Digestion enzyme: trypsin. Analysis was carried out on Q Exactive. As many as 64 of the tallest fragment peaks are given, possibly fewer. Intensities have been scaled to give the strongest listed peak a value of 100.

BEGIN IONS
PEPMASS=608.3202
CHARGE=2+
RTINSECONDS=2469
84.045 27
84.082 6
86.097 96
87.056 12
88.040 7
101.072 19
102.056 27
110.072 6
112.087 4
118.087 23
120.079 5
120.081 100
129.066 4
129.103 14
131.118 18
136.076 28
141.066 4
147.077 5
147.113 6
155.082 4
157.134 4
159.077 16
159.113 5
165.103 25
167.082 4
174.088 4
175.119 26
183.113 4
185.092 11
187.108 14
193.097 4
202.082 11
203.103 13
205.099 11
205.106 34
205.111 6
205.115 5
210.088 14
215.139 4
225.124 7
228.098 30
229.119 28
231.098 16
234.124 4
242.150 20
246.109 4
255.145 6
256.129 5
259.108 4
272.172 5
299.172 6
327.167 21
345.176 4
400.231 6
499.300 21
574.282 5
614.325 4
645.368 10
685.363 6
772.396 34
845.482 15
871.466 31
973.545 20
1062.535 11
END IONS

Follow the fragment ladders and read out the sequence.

Taking the precursor at m/z 608.3202 with its charge of 2+, we get a neutral mass of 1214.626 Da.

From the C-terminus, the y series, with water plus one proton (19.018) as its origin:
y1 175.119: +156.101 = R
y2 272.172: +97.053 = P
y? 400.231: +128.059 = a gap that fits Q, or A + G (order open)
y? 499.300: +99.069 = V
y? 614.325: +115.025 = D
y? 685.363: +71.038 = A
y? 772.396: +87.033 = S
y? 871.466: +99.070 = V
Gap from the last y ion to MH+: 344.17 = a gap of unknown composition

b series, read from the N-terminus, beginning at a proton (1.007):
b2 159.077: +158.070 = a gap that fits A + S, or G + T (order open)
b3 246.109: +87.032 = S
b4 345.176: +99.067 = V

These singly charged ions give only part of the sequence: {158.070}SVVSADV{128.059}PR.

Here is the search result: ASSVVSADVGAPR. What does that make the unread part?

158.070 Da is AS, whose residues add up to 158.069.
128.059 Da is GA, whose residues add up to 128.059.
Calculated mass 1214.626 Da; observed 1214.626 Da.

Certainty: 0.99
Peaks accounted for:
| m/z | ion |
|---|---|
| 772.396 | y8 |
| 871.466 | y9 |
| 228.098 | b3-H2O |
| 175.119 | y1 |
| 327.167 | b4-H2O |
| 499.300 | y5 |
| 159.077 | b2 |
| 88.040 | immonium D |
| 400.231 | y4 |
| 255.145 | y2-NH3 |
| 685.363 | y7 |
| 272.172 | y2 |
| 112.087 | immonium R-NH3 |
| 246.109 | b3 |
| 141.066 | b2-H2O |
| 345.176 | b4 |
| 614.325 | y6 |